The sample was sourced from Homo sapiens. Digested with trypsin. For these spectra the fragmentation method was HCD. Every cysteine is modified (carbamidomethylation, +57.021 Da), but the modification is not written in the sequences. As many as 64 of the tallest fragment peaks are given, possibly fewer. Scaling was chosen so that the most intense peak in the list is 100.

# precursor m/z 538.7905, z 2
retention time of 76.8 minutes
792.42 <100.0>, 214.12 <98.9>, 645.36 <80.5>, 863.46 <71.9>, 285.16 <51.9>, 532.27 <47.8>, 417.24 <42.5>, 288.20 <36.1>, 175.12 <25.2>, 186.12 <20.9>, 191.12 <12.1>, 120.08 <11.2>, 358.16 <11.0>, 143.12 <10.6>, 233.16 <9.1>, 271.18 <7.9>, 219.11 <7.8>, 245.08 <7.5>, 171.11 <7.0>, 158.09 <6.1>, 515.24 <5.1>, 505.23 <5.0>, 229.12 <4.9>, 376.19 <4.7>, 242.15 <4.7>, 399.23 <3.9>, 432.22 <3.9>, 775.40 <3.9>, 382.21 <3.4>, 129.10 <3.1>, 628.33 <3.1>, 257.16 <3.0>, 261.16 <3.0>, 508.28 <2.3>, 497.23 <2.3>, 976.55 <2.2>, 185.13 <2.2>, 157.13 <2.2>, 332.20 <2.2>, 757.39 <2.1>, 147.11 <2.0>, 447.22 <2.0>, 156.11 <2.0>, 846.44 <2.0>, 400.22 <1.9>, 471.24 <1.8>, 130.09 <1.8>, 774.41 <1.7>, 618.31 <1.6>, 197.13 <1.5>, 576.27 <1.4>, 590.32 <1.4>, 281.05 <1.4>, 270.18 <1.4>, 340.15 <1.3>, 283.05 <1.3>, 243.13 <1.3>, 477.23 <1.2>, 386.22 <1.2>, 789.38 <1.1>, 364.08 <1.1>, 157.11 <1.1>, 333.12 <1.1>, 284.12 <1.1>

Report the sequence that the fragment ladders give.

The neutral mass calculated from the precursor m/z 538.7905 and charge 2+ is 1075.566 Da.

In the y series, reading runs from the C-terminus and begins at water plus a proton (19.018):
y1 175.12: +156.10 = R
y2 288.20: +113.08 = L/I
y3 417.24: +129.04 = E
y4 532.27: +115.03 = D
y5 645.36: +113.09 = L/I
y6 792.42: +147.06 = F
y7 863.46: +71.04 = A
y8 976.55: +113.09 = L/I
Subtract the last y ion from the whole peptide (MH+): 100.02 = G with the terminal +43.01

The b-ion series, read from the N-terminus, with a start of 1.007 (one proton):
b2 214.12: +213.11 = possibly G + R, or N + V (order not shown)
b3 285.16: +71.04 = A
b4 432.22: +147.06 = F
b ion 789.38: +357.16 = an unassigned stretch
The whole peptide (MH+ - H2O) lies 269.18 above the last b ion, matching possibly L/I + R (order not shown)

Peptide matched to the spectrum: (carb)-GLAFLDELR, computed mass 1075.566 Da. The ladders do not distinguish L from I.

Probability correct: 0.99
Annotation: Imm-F at 120.08 | y1-H2O at 157.11 | LA-CO internal at 157.13 | y1-NH3 at 158.09 | y1 at 175.12 | LA internal at 185.13 | a2 at 186.12 | AF-CO internal at 191.12 | b2 at 214.12 | AF internal at 219.11 | LD internal at 229.12 | FL-CO internal at 233.16 | EL internal at 243.13 | DE internal at 245.08 | a3 at 257.16 | FL internal at 261.16 | y2-NH3 at 271.18 | b3 at 285.16 | y2 at 288.20 | LAF internal at 332.20 | LDE-H2O internal at 340.15 | LDE internal at 358.16 | FLD internal at 376.19 | y3-H2O at 399.23 | y3-NH3 at 400.22 | y3 at 417.24 | b4 at 432.22 | AFLD internal at 447.22 | LDEL internal at 471.24 | FLDE internal at 505.23 | y4-NH3 at 515.24 | y4 at 532.27 | y5-NH3 at 628.33 | y5 at 645.36 | y6-H2O at 774.41 | y6-NH3 at 775.40 | b7 at 789.38 | y6 at 792.42 | y7-NH3 at 846.44 | y7 at 863.46 | y8 at 976.55